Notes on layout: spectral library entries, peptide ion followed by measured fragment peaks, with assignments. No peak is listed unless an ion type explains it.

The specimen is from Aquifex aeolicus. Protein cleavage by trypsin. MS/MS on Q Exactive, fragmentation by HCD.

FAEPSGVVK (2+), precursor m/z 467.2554
1. 191.118[79] (a2)
2. 201.087[6] (int. AE)
3. 219.113[66] (b2)
4. 246.181[16] (y2)
5. 293.682[6] (y6^2+)
6. 341.182[18] (int. PSGV)
7. 348.156[8] (b3)
8. 402.272[8] (y4)
9. 440.251[11] (int. PSGVV)
10. 489.306[12] (y5)
11. 586.356[100] (y6)
12. 697.388[27] (y7-H2O)
13. 715.399[37] (y7)
14. 786.436[36] (y8)
ID confidence: 0.99